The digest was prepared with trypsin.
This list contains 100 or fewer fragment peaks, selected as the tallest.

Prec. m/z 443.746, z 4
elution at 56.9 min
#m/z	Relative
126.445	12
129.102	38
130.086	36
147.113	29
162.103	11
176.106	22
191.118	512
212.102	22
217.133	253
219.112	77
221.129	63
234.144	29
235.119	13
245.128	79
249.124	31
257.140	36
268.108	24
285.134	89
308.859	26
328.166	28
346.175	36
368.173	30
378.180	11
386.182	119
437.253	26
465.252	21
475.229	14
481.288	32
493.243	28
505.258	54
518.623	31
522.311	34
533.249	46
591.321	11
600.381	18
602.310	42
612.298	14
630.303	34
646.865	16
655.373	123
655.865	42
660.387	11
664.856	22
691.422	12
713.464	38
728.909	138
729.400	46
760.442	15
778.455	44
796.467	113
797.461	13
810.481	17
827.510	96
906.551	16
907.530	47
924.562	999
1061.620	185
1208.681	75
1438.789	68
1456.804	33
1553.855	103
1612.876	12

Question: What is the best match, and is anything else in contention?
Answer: {"AFPFTFHPNIRPLSK": "99%"}

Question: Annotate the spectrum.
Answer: 924.562 [y8], 191.118 [a2], 217.133 [int. FP-CO], 1061.620 [y9], 728.909 [y12++], 655.373 [y11++], 386.182 [int. TFH], 1553.855 [y13], 827.510 [y7], 285.134 [int. FH], 245.128 [int. FP], 219.112 [b2], 1208.681 [y10], 1438.789 [y12-H2O], 221.129 [int. FT-CO], 907.530 [y8-NH3], 533.249 [int. FTFH], 713.464 [y6], 129.102 [y1-H2O], 346.175 [int. PFT], 130.086 [y1-NH3], 257.140 [int. FH-CO], 630.303 [int. PFTFH], 522.311 [y9-H2O++], 1456.804 [y12], 481.288 [int. PNIR], 518.623 [y13+++], 249.124 [int. FT], 368.173 [int. TFH-H2O], 147.113 [y1], 234.144 [y2], 493.243 [int. FPFT], 328.166 [int. PFT-H2O], 308.859 [y8+++], 437.253 [y11+++], 212.102 [int. PN], 600.381 [y5], 810.481 [y7-NH3], 906.551 [y8-H2O], 646.865 [y11-NH3++], 235.119 [int. HP], 691.422 [int. PNIRPL], 591.321 [p+++]